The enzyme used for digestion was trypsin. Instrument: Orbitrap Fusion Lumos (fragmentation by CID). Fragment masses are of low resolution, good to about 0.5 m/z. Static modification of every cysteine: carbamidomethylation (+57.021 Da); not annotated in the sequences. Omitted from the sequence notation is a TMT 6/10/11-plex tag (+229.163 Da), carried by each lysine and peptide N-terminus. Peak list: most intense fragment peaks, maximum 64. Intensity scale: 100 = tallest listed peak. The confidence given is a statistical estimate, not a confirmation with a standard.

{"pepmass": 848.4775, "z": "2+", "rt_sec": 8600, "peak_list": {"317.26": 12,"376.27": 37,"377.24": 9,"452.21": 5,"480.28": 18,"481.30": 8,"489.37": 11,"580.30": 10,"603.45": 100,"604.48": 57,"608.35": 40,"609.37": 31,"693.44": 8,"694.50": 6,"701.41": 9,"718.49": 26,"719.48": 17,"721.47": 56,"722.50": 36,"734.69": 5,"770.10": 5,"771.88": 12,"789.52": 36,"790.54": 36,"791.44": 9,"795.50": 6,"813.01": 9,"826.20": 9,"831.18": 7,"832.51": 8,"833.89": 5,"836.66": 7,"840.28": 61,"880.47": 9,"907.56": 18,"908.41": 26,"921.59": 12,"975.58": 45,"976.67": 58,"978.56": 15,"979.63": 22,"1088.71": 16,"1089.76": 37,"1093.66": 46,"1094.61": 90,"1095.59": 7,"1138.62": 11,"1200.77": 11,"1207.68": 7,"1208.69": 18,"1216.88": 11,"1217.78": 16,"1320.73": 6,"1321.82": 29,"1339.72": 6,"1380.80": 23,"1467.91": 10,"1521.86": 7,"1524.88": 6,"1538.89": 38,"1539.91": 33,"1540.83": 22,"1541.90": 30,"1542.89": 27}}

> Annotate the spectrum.
317.26	b1
376.27	y1
377.24	y1 iso1
452.21	a2
480.28	b2
489.37	y2
580.30	a3
603.45	y3
608.35	b3
693.44	a4
701.41	y4-NH3
718.49	y4
721.47	b4
789.52	y5
907.56	b5
975.58	y6
978.56	b6
1088.71	y7
1093.66	b7
1207.68	b8
1216.88	y8
1320.73	b9

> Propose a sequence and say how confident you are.
SYQLWADNLK
Certainty: very high, 99%

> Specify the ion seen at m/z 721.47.
The annotation at m/z 721.47 is b4, which stands for the first 4 residues (SYQL), charge 1+.